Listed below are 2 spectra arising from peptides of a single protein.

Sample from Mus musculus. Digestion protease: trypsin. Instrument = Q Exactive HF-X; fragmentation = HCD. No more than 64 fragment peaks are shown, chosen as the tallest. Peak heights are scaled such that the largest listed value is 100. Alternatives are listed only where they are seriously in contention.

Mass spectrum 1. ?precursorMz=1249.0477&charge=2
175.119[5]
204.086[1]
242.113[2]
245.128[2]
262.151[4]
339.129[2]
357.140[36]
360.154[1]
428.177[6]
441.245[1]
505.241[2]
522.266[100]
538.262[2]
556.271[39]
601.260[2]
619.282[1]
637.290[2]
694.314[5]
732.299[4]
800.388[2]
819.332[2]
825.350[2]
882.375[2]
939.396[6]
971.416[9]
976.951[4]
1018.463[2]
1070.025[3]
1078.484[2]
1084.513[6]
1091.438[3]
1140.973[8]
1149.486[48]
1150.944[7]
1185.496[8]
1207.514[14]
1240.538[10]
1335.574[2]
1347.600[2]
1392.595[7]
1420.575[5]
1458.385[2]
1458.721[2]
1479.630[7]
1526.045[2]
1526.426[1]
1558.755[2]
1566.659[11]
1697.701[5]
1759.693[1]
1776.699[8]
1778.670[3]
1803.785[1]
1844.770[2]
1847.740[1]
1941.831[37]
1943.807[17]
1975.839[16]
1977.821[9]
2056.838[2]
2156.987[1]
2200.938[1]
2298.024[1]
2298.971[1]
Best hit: KAPGSDPFMSSGQGPNGGMGDPYSR - 99%
Marked peaks: {"y1": 175.119, "int. PGS": 242.113, "y2-NH3": 245.128, "y2": 262.151, "int. PGSD": 357.140, "int. DPF": 360.154, "b5": 441.245, "y4-NH3": 505.241, "y4": 522.266, "b6-H2O": 538.262, "b6": 556.271, "int. PGSDPF": 601.260, "y5-H2O": 619.282, "y5": 637.290, "y6": 694.314, "b8": 800.388, "y7": 825.350, "y8": 882.375, "y9": 939.396, "y19^2": 971.416, "b10": 1018.463, "y23-NH3^2": 1140.973, "y23^2": 1149.486, "y12": 1207.514, "parent-NH3^2": 1240.538, "y13": 1335.574, "b14": 1347.600, "y14": 1392.595, "y15": 1479.630, "y16": 1566.659, "y17": 1697.701, "b19": 1803.785, "y18": 1844.770, "y19": 1941.831, "b21": 1975.839, "y20": 2056.838}

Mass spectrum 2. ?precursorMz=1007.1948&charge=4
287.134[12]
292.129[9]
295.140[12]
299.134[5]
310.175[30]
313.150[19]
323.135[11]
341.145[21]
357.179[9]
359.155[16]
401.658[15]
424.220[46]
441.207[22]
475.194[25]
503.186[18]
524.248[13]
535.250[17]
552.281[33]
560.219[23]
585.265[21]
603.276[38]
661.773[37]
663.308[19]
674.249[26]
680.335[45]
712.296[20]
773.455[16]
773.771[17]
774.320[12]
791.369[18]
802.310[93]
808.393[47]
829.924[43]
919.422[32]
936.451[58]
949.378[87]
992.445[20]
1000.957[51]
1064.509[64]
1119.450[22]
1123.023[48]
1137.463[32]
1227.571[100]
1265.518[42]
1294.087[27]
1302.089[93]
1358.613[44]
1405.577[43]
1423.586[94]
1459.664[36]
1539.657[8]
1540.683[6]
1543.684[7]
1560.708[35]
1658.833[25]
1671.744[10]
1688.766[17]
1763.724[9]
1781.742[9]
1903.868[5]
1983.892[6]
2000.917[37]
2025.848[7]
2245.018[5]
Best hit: HDSYGNQFSTQGTPSSSPFPSQQTTMYQQQQQNYK - 99%
Marked peaks: {"int. TQG": 287.134, "int. YQ": 292.129, "int. PSQ-H2O": 295.140, "y2": 310.175, "int. PSQ": 313.150, "int. PSSS": 359.155, "b7^2": 401.658, "y3": 424.220, "int. PSQQ": 441.207, "b8^2": 475.194, "b4": 503.186, "y8-NH3^2": 524.248, "y4-NH3": 535.250, "y4": 552.281, "int. PSSSPF": 603.276, "b12^2": 661.773, "y5-NH3": 663.308, "b6": 674.249, "y5": 680.335, "b13^2": 712.296, "a7": 774.320, "y6-NH3": 791.369, "b7": 802.310, "y6": 808.393, "y7-NH3": 919.422, "y7": 936.451, "b8": 949.378, "y16-NH3^2": 992.445, "y16^2": 1000.957, "y8": 1064.509, "b10-H2O": 1119.450, "y18^2": 1123.023, "b10": 1137.463, "y9": 1227.571, "b11": 1265.518, "y22^2": 1302.089, "y10": 1358.613, "b13-H2O": 1405.577, "b13": 1423.586, "y11": 1459.664, "y12-NH3": 1543.684, "y12": 1560.708, "y13-NH3": 1671.744, "y13": 1688.766, "b17-H2O": 1763.724, "b17": 1781.742, "y15": 1903.868, "y16-NH3": 1983.892, "y16": 2000.917, "b19": 2025.848, "y18": 2245.018}

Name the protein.
AT-rich interactive domain-containing protein 1A (Arid1a, A2BH40).